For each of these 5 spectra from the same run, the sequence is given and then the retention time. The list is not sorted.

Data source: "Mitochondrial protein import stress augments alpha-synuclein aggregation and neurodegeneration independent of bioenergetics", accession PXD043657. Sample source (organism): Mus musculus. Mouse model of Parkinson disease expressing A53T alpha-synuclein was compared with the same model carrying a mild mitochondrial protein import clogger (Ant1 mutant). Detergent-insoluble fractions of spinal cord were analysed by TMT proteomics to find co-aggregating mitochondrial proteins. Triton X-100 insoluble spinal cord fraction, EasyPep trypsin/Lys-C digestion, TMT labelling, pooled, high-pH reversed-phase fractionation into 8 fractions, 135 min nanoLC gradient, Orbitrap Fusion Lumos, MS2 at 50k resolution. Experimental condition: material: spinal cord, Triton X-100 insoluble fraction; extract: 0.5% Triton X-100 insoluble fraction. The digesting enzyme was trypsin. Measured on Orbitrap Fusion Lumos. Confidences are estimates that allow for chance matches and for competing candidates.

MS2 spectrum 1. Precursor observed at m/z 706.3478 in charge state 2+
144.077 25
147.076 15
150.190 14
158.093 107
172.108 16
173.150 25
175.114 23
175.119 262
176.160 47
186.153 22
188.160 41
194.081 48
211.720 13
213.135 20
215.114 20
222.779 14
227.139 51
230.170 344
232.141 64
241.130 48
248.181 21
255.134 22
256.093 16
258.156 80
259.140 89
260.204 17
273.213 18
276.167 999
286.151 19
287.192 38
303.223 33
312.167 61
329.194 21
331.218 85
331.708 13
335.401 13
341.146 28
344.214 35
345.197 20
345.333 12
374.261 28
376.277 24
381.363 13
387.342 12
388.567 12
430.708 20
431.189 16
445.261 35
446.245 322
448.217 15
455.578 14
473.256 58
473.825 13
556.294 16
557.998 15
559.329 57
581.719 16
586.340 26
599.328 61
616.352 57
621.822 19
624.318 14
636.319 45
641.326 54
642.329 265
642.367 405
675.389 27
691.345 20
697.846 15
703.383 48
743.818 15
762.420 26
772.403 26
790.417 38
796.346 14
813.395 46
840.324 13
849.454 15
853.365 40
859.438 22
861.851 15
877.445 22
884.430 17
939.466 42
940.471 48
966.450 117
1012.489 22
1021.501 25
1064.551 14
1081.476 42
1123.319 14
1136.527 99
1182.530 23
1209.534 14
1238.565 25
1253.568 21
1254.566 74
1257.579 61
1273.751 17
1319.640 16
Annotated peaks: 175.119 y1, 276.167 y2, 448.217 y4, 796.346 y8, 853.365 y9, 966.450 y10, 1081.476 y11, 331.218 b1, 446.245 b2, 559.329 b3, 616.352 b4, 703.383 b5, 790.417 b6, 877.445 b7, 1021.501 b9, 1136.527 b10, 158.093 y1-NH3, 258.156 y2-H2O, 259.140 y2-NH3, 431.189 y4-NH3, 772.403 b6-H2O, 859.438 b7-H2O, 303.223 a1, 675.389 a5, 762.420 a6, 849.454 a7, 230.170 tag ion
Peptide: [+229.1629]-TDLGSSSSGDTR
ID confidence: 99%
RT: 22.2 min

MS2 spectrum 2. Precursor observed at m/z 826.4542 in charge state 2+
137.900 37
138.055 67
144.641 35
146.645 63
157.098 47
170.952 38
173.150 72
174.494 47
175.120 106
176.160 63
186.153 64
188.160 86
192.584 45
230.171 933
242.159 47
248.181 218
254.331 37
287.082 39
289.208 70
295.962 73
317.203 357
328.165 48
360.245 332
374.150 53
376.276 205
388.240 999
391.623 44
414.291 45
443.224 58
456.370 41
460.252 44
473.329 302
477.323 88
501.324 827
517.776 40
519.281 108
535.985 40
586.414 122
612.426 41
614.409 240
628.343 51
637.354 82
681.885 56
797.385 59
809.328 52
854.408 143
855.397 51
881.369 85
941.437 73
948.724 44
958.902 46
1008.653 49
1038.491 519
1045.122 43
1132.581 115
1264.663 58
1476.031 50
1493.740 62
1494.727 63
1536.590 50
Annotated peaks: 376.276 y1, 477.323 y2, 637.354 y3, 797.385 y4, 854.408 y5, 941.437 y6, 1038.491 y7, 1264.663 y9, 317.203 b1, 388.240 b2, 501.324 b3, 614.409 b4, 289.208 a1, 360.245 a2, 473.329 a3, 586.414 a4, 230.171 tag ion
Peptide: [+229.1629]-SALLPSGC[+57.0215]C[+57.0215]TK[+229.1629]
ID confidence: 99%
RT: 65.2 min

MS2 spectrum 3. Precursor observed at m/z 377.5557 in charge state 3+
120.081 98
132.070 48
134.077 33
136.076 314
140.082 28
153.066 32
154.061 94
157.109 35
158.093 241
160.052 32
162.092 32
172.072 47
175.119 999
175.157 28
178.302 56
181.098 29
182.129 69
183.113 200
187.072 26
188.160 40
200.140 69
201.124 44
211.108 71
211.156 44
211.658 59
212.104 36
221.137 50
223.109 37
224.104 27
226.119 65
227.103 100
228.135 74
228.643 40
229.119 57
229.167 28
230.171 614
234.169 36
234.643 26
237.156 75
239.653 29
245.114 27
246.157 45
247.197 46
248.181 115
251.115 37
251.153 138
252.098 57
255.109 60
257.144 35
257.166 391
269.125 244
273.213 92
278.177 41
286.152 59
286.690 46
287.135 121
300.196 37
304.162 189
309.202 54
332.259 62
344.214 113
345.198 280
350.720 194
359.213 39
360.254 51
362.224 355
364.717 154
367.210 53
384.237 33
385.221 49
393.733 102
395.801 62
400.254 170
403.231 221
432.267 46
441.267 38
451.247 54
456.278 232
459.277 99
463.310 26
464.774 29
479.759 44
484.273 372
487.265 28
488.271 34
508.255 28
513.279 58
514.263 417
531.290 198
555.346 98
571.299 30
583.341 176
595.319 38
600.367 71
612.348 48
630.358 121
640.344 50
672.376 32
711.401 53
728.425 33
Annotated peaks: 175.119 y1, 304.162 y2, 403.231 y3, 531.290 y4, 630.358 y5, 393.733 y6^2, 345.198 b1, 251.153 b2^2, 600.367 b3, 728.425 b4, 364.717 b4^2, 157.109 y1-H2O, 158.093 y1-NH3, 286.152 y2-H2O, 287.135 y2-NH3, 385.221 y3-H2O, 513.279 y4-H2O, 514.263 y4-NH3, 257.144 y4-H2O^2, 612.348 y5-H2O, 484.273 b2-NH3, 583.341 b3-NH3, 711.401 b4-NH3, 200.140 internal-VQ-CO, 201.124 internal-VE-CO, 211.108 internal-VE-H2O, 228.135 internal-VQ, 229.119 internal-VE, 384.237 internal-RVQ, 230.171 tag ion
Peptide: [+229.1629]-DRVQVER
ID confidence: 99%
RT: 16.9 min

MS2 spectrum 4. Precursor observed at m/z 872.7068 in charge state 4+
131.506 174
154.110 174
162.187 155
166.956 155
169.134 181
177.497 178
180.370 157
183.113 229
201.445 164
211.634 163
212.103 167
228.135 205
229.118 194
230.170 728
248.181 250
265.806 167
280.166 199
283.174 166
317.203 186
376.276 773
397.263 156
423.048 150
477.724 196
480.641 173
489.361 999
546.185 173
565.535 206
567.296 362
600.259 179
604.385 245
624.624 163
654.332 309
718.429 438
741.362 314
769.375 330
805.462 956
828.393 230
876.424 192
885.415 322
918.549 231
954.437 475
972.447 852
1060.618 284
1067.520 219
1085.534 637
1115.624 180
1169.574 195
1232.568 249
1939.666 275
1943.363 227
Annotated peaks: 376.276 y1, 489.361 y2, 604.385 y3, 718.429 y4, 805.462 y5, 918.549 y6, 1060.618 y8, 317.203 b1, 567.296 b3, 654.332 b4, 741.362 b5, 828.393 b6, 885.415 b7, 972.447 b8, 1085.534 b9, 1232.568 b10, 954.437 b8-H2O, 1067.520 b9-H2O, 228.135 internal-NL, 229.118 internal-LD, 230.170 tag ion
Peptide: [+229.1629]-SYSSSSGSLM[+15.9949]PSLENLDLSQVAAISNDLK[+229.1629]
ID confidence: 99%
RT: 127.9 min

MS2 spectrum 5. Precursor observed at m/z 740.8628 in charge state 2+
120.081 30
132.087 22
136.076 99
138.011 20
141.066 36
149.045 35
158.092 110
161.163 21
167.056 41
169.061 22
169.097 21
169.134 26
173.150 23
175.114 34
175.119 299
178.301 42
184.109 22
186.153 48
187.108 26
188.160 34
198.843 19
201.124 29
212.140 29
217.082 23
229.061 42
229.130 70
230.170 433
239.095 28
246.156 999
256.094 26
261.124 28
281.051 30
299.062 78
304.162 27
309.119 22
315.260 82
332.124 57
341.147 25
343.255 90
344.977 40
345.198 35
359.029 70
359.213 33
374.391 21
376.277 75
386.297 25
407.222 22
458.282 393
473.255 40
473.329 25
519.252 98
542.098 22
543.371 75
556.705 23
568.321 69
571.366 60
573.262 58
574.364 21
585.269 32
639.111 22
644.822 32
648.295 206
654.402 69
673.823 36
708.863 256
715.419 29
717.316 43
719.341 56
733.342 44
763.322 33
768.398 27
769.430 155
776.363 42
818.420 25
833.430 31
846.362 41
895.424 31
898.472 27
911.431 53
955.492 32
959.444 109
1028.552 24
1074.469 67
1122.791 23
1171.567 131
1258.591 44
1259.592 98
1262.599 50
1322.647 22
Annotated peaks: 175.119 y1, 246.156 y2, 519.252 y5, 648.295 y6, 763.322 y7, 343.255 b1, 458.282 b2, 571.366 b3, 833.430 b5, 158.092 y1-NH3, 229.130 y2-NH3, 846.362 y8-CH4SO, 959.444 y9-CH4SO, 1074.469 y10-CH4SO, 654.402 b4-CH4SO, 769.430 b5-CH4SO, 898.472 b6-CH4SO, 955.492 b7-CH4SO, 1171.567 b9-CH4SO, 315.260 a1, 543.371 a3, 708.863 precursor-CH4SO^2, 217.082 internal-TD, 230.170 tag ion
Peptide: [+229.1629]-LDLM[+15.9949]DEGTDAR
ID confidence: 99%
RT: 71.2 min